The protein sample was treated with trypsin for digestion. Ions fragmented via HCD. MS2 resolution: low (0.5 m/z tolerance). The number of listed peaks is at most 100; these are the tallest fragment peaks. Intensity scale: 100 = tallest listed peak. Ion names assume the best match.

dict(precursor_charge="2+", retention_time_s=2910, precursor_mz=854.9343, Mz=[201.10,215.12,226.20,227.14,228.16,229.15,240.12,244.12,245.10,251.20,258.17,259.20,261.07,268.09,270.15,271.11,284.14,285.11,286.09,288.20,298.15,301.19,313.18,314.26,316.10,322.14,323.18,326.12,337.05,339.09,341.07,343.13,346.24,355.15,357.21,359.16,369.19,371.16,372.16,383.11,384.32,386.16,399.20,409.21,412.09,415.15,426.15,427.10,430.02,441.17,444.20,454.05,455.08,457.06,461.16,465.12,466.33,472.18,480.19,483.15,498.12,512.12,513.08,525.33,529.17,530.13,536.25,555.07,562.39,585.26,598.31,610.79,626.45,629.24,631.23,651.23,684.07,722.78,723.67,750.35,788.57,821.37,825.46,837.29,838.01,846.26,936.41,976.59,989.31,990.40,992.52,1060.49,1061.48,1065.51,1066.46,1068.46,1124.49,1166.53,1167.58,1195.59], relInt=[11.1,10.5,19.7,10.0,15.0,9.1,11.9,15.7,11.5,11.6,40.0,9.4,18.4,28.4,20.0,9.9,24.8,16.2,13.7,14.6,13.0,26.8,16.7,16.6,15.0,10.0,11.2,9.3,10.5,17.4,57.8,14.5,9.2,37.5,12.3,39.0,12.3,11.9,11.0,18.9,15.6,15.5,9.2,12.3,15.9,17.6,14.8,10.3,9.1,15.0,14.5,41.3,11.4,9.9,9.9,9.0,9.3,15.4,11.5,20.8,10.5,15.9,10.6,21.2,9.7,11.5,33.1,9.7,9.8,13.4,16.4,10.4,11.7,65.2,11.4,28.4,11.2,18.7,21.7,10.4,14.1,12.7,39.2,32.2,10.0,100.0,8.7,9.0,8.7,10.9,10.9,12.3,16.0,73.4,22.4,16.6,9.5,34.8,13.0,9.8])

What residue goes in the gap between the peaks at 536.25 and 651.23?
The observed gap, 114.98, agrees with the residue mass of aspartate (D), 115.03.

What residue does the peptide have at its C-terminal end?
Lysine, written K.

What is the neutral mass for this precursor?
Multiplying (m/z − 1.00728) by 2 gives a neutral mass of 1707.854 Da.

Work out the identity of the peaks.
[(261.07, "y2 +NK"), (536.25, "y4 +FQ"), (651.23, "y5 +D"), (750.35, "y6 +V"), (821.37, "y7 +A"), (1065.51, "y9 +PF"), (1166.53, "y10 +T"), (258.17, "b3 +ADA"), (359.16, "b4 +T"), (472.18, "b5 +I"), (244.12, "y2-17"), (371.16, "y3-18"), (240.12, "b3-18"), (341.07, "b4-18"), (525.33, "b6-18"), (444.20, "a5"), (846.26, "p-18(2+)"), (1066.46, "y9+i"), (1167.58, "y10+i")]

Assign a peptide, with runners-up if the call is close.
#1 ADATIATPFAVDFQNK, 99%

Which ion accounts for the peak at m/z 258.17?
The ion b3 accounts for m/z 258.17: the first 3 residues (ADA), charge 1+.

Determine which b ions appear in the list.
b3, b4 and b5.